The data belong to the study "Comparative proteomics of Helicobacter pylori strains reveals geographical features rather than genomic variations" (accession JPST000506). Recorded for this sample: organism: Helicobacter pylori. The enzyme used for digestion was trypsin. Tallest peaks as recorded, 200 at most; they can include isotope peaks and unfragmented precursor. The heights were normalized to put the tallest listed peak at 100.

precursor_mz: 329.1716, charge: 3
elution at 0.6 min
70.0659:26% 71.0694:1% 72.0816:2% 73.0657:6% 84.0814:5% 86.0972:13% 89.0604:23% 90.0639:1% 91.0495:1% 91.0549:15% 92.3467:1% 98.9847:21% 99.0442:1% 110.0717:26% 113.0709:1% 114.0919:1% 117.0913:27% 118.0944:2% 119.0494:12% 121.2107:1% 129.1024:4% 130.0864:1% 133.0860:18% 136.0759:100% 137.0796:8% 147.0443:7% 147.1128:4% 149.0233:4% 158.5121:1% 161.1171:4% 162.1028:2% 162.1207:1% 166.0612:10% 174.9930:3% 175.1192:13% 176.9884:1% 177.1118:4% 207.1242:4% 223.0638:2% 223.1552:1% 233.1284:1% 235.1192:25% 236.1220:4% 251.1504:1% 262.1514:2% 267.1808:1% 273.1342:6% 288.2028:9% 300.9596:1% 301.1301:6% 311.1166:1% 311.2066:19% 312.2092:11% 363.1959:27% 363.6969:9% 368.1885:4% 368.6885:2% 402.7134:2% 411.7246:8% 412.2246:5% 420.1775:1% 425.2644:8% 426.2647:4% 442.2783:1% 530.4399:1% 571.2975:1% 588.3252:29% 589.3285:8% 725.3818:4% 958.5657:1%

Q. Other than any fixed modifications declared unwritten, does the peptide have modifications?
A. No reportable modification.

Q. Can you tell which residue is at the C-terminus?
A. Arginine, written R.

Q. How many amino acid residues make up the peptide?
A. Number of residues: 7.

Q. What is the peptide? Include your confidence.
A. YPHYHLR
Estimated confidence: confident, 99%

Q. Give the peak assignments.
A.
y1: 175.12
y2: 288.20
y3: 425.26
y4: 588.33
y5: 725.38
y5^2+: 363.20
y6^2+: 411.72
y4-NH3: 571.30
a2: 233.13
internal-PH-CO: 207.12
internal-HL-CO: 223.16
internal-PH: 235.12
internal-HL: 251.15
internal-HY-CO: 273.13
internal-HY: 301.13
imm P: 70.07
imm L/I: 86.10
imm H: 110.07
imm Y: 136.08
imm P isotope: 71.07
imm Y isotope: 137.08
internal-PH isotope: 236.12
y5^2+ isotope: 363.70
y6^2+ isotope: 412.22
y3 isotope: 426.26
y4 isotope: 589.33

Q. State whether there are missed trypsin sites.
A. No.

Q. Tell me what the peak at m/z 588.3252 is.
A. The peak at m/z 588.3252 is assigned to y4, which represents the last 4 residues (YHLR), charge 1+.